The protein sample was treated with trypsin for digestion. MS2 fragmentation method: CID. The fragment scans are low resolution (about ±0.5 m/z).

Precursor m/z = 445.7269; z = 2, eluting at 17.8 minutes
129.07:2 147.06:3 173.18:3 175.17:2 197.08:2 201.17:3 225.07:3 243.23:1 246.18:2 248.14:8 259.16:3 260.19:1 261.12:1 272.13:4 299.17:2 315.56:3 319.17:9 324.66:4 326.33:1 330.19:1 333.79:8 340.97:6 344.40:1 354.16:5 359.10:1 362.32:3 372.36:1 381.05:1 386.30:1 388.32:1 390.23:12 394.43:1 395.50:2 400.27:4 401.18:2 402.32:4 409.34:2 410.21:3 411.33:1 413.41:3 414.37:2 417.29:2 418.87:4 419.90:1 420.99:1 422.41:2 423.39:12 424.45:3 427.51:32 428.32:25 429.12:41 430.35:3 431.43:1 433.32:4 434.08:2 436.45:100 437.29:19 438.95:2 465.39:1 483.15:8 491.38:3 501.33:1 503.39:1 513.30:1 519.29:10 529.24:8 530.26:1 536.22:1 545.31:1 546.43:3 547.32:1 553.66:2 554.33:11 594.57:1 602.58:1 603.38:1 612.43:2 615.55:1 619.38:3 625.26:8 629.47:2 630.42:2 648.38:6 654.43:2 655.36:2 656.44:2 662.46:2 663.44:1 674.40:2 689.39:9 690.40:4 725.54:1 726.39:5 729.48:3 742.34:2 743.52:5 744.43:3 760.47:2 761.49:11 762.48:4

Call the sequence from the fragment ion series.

For the precursor at m/z 445.7269 in charge state 2+, the neutral mass is 889.439 Da.

y series | from C-terminus | start H2O + H+ (19.018):
y1 147.06: +128.04 = K/Q
y2 248.14: +101.08 = T
y3 319.17: +71.03 = A
y4 390.23: +71.06 = A
y5 519.29: +129.06 = E
y6 648.38: +129.09 = E
y7 761.49: +113.11 = L/I
Step from the last y ion to MH+: 128.96 = E

For the matched peptide, ELEEAATK, the calculated mass is 889.439 Da. The steps do not tell L from I or K from Q, so the letters chosen there are not shown by the ladders.

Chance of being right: 99%
Fragment matches:
p-18^2 436.45
y4 390.23
b5-18 554.33
y7 761.49
y5 519.29
y3 319.17
b6-18 625.26
y2 248.14
b4-18 483.15
y6 648.38
b7-18 726.39
b3-18 354.16
y7 iso1 762.48
b2-18 225.07
y1 147.06